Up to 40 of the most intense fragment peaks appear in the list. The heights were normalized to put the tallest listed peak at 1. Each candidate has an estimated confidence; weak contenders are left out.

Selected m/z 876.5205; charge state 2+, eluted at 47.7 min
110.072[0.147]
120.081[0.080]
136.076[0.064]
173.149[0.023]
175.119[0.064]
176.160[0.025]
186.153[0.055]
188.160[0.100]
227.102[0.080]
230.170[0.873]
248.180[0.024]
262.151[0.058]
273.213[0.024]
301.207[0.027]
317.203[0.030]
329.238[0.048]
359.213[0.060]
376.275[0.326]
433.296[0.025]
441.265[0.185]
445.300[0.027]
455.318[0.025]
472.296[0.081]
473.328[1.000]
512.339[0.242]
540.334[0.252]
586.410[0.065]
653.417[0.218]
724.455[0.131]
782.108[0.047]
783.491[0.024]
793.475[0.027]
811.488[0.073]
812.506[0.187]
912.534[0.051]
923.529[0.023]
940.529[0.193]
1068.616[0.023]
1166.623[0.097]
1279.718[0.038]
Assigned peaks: 376.275: y1; 473.328: y2; 586.410: y3; 812.506: y5; 441.265: b2; 540.334: b3; 653.417: b4; 724.455: b5; 811.488: b6; 940.529: b7; 1166.623: b9; 1279.718: b10; 455.318: y2-H2O; 793.475: b6-H2O; 512.339: a3; 783.491: a6; 912.534: a7; 227.102: internal EP; 230.170: whole tag
Top candidate: [+229.1629]-PNVLASEPEIPK[+229.1629]
Estimated confidence: confident
PTMs: a TMT 6/10/11-plex tag on the N-terminus and a TMT 6/10/11-plex tag on K12; Calculated monoisotopic mass: 1751.0235 Da; Precursor error: +1.7 ppm; Intensity explained: 79%; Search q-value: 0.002; Organism: Mus musculus; Measured neutral mass: 1751.026 Da; Peptide ends: one end was not made by the enzyme

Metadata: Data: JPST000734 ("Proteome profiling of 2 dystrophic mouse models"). Material from Mus musculus was analysed. Conditions of this sample: strain: C57BL/6 background; material: tibialis anterior muscle; health: mixed: healthy and Duchenne muscular dystrophy models; multiplexed genotypes: wild type, mdx, mdx52 (3 mice each); fraction: IEF fraction 56. The protease here was trypsin. Recorded with HCD fragmentation (instrument: Q Exactive).